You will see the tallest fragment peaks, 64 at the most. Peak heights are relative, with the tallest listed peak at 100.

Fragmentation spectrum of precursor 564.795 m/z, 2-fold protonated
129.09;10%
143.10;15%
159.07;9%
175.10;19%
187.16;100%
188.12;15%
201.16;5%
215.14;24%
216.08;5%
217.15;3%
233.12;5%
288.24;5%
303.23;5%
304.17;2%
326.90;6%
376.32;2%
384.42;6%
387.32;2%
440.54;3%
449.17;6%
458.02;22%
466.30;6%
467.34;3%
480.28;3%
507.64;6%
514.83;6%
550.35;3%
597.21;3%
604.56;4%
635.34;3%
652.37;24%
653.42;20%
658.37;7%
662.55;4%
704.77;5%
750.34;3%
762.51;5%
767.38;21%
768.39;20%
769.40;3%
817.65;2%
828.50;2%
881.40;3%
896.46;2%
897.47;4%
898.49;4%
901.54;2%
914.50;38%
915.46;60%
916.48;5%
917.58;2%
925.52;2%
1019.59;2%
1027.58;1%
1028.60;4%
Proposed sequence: TLFDWYKR
ID confidence: confident
Modified residues: none | Elemental formula: C55H77N13O13 | Monoisotopic mass: 1127.5764 Da | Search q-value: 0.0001 | Species: Mus musculus | Observed mass: 1127.575 Da
Interpreted peaks: [(187.16, "a2"), (914.50, "y6"), (652.37, "y4"), (215.14, "b2"), (458.02, "y6^2"), (767.38, "y5"), (175.10, "y1"), (159.07, "W immonium"), (466.30, "y3"), (303.23, "y2"), (897.47, "y6-17"), (750.34, "y5-17"), (896.46, "y6-18"), (1027.58, "y7")]

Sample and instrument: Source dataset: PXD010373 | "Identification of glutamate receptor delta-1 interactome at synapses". This sample is of Mus musculus origin. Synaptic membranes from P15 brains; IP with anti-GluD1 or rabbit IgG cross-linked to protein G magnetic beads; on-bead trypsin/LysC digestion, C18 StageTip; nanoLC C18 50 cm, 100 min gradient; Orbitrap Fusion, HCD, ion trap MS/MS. Recorded for this sample: strain: Swiss; material: brain synaptic membrane fraction; time: postnatal day 15; extract: immunoprecipitation, on-bead tryptic digest. The protease here was trypsin. The instrument was Orbitrap Fusion Lumos, and the fragmentation method was HCD. Low-resolution MS/MS; allow 0.5 m/z on fragment masses.